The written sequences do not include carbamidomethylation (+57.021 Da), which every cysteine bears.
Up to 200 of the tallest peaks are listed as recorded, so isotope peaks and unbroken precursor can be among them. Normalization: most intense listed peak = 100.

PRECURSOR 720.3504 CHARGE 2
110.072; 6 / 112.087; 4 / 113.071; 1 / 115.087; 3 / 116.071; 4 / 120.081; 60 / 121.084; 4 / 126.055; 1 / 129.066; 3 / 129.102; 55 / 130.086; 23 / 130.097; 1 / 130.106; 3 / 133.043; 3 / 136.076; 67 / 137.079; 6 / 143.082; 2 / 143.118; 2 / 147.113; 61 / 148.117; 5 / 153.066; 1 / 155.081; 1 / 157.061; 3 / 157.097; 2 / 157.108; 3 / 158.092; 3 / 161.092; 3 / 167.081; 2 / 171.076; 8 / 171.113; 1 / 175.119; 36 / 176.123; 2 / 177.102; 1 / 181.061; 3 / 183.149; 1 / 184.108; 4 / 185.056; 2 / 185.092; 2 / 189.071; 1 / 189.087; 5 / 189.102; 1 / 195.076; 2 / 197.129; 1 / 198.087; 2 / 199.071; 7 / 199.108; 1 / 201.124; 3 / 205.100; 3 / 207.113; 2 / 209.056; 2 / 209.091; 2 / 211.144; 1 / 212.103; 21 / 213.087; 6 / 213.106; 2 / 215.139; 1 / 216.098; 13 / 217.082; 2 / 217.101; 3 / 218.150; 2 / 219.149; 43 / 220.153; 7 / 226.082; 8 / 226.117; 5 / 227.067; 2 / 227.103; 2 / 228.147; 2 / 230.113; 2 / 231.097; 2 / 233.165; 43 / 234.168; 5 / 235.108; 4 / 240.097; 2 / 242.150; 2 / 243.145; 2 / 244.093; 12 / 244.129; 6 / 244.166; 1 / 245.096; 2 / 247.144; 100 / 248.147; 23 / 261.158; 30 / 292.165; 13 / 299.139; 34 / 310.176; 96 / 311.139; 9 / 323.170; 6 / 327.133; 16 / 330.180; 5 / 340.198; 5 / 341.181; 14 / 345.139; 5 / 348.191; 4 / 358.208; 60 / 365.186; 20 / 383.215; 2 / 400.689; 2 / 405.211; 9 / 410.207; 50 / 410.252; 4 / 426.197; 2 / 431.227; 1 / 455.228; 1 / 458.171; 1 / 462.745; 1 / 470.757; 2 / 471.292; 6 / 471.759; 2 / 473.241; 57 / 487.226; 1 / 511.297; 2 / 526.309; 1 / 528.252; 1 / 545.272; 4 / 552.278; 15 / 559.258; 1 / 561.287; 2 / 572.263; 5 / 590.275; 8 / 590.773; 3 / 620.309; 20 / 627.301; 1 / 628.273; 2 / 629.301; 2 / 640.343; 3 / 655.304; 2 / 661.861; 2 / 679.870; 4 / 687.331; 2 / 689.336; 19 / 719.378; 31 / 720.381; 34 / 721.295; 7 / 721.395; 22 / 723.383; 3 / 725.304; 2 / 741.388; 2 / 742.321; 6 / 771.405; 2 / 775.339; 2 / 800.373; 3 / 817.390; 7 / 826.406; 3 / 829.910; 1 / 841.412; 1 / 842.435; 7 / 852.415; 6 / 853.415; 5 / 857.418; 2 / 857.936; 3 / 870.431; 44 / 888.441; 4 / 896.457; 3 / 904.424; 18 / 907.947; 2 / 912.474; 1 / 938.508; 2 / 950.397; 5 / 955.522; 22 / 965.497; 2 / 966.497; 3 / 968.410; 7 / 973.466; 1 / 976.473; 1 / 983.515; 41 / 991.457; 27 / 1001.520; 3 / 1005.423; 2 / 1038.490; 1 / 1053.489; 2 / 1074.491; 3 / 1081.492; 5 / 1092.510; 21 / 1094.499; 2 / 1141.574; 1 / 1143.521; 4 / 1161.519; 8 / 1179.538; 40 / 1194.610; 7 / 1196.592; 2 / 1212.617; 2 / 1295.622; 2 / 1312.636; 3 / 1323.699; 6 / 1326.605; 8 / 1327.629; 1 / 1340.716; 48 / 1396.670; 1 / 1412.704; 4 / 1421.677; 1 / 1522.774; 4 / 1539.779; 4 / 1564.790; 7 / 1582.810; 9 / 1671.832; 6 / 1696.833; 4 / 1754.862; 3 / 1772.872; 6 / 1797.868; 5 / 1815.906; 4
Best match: LFSTSSQHFTER
Certainty: 99%
Modifications: none
Molecular formula: C63H94N18O21
Monoisotopic mass: 1438.6841 Da
Measured neutral mass: 1438.686 Da
Stretches of unproven order: T10-E11
Annotated peaks:
110.072,H immonium
112.087,R-NH3 immonium
120.081,F immonium
121.084,F immonium 13C
157.108,y1-H2O
158.092,y1-NH3
175.119,y1
176.123,y1 13C
233.165,a2
234.168,a2 13C
261.158,b2
330.180,b3-H2O
348.191,b3
400.689,y6-NH3^2
405.211,y3
431.227,b4-H2O
487.226,y8-H2O^2
552.278,y4
590.275,y10^2
590.773,y10^2 13C
689.336,y5
800.373,y6-NH3
817.390,y6
904.424,y7
991.457,y8
1074.491,y9-H2O
1092.510,y9
1161.519,y10-H2O
1179.538,y10
1326.605,y11

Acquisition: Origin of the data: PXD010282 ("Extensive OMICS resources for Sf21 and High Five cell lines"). The study's record names Spodoptera frugiperda and Trichoplusia ni. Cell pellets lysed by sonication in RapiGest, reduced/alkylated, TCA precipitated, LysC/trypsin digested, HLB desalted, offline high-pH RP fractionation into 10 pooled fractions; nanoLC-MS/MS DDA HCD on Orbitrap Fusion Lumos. Proteins were proteolysed with trypsin. These are deconvoluted peaks, so an ion of higher charge, the precursor included, can appear at its 1+ m/z.